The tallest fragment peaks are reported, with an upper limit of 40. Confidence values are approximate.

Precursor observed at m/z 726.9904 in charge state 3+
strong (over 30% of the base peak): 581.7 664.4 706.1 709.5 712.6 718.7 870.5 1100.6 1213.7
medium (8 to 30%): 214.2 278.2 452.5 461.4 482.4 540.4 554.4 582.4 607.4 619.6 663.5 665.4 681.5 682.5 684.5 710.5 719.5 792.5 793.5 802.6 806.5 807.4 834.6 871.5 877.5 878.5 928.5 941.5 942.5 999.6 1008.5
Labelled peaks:
278.2 y2
461.4 b7 2+
554.4 b9 2+
664.4 b5
665.4 b5 isotope
712.6 b13 2+
792.5 b6
806.5 y15-H2O 2+
834.6 b15 2+
870.5 y8
871.5 y8 isotope
941.5 y9
942.5 y9 isotope
999.6 y18-H2O 2+
Leading candidate: YRETNKEGEMAGGPM[Oxidation]YAMK 80% / YRETNKEGEMAGGPMYAM[Oxidation]K 15%
Positional isomers that this scan does not fully resolve.
Measured neutral mass: 2177.949 Da

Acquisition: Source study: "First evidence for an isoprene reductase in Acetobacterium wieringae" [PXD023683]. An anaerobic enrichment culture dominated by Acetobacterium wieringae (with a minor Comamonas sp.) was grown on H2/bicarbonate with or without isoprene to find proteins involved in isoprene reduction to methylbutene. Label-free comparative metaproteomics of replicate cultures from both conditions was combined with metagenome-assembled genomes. Experimental condition: organism: enrichment culture (Acetobacterium wieringae and Comamonas sp.); material: cells; medium: H2/bicarbonate minimal medium; treatment: no isoprene; time: 10 days. For digestion, trypsin was used. Note that the data were acquired on Orbitrap Fusion Lumos with HCD fragmentation. MS2 resolution: low (0.5 m/z tolerance).